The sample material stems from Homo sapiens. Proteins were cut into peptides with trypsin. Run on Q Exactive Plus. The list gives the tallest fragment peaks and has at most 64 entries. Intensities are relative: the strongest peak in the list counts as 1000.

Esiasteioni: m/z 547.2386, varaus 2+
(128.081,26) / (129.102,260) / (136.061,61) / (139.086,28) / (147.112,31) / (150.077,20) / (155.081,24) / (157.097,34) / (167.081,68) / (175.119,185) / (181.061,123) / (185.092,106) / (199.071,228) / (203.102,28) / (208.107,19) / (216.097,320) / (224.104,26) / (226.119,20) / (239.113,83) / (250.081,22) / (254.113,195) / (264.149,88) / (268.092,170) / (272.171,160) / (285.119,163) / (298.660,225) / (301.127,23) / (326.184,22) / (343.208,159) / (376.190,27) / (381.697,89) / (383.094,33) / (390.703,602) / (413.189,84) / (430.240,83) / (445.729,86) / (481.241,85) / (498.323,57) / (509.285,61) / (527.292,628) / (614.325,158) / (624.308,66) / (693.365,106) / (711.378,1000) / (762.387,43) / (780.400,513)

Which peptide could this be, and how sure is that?
1. SQS[Phospho]PSPSPAR	0.99

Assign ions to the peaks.
157.097 -> int PS-CO, 167.081 -> int PS-H2O, 175.119 -> y1+, 185.092 -> int PS, 199.071 -> b2-NH3+, 216.097 -> b2+, 264.149 -> y5++, 285.119 -> b3-H3PO4+, 298.660 -> y6-H2O++, 326.184 -> y3-NH3+, 343.208 -> y3+, 383.094 -> b3+, 390.703 -> y8-H3PO4++, 430.240 -> y4+, 509.285 -> y5-H2O+, 527.292 -> y5+, 614.325 -> y6+, 693.365 -> y7-H2O+, 711.378 -> y7+, 780.400 -> y8-H3PO4+

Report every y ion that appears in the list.
y1, y3, y4, y5, y6 and y7.

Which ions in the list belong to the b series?
b2 and b3.

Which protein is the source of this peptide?
CLK4-associating serine/arginine rich protein (CLASRP, Q8N2M8), residues 529 to 538.

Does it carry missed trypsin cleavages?
It has none.